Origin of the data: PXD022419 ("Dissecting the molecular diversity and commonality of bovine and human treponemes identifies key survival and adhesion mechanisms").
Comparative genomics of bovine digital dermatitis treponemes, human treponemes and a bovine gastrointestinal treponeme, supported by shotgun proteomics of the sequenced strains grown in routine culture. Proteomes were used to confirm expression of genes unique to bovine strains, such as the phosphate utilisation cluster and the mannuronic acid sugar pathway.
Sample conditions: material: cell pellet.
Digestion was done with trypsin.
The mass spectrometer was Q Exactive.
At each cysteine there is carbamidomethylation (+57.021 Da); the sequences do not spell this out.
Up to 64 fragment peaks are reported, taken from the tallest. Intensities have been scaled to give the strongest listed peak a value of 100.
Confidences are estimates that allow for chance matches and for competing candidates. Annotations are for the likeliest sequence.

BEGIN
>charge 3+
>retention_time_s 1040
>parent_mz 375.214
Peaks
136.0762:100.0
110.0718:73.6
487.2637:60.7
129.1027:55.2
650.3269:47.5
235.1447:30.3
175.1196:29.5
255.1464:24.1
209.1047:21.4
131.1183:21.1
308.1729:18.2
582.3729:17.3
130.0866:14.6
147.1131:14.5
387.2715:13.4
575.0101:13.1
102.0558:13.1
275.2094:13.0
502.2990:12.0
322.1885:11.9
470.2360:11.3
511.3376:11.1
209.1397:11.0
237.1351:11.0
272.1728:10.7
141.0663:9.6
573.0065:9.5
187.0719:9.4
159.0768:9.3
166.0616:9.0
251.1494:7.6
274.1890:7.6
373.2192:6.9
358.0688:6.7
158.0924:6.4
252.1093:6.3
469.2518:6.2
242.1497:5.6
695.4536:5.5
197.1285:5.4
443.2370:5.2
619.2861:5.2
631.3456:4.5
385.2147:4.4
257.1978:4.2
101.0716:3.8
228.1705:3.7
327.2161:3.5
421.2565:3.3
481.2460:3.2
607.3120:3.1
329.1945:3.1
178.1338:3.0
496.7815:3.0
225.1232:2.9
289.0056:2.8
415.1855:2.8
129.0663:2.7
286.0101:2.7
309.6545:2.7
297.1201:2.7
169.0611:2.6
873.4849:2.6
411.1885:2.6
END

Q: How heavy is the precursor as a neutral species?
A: With 1.00728 as the proton mass, (m/z − 1.00728) × 3 = 1122.620 Da.

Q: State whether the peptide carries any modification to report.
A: No, nothing to report.

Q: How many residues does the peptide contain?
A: Number of residues: 9.

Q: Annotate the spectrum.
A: 110.07 (immonium H), 175.12 (y1), 387.27 (y3), 102.06 (immonium E), 502.30 (y4), 251.15 (b2), 274.19 (y2), 158.09 (y1-NH3), 631.35 (y5), 873.48 (y7)

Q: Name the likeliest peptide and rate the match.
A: LHNKEDLVR [99%]

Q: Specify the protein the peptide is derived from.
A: Signal recognition particle-docking protein FtsY (HMPREF9195_01716, A0AA87NNT8, Treponema medium), residues 183 to 191.

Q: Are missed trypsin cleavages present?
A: 1 missed: after K4.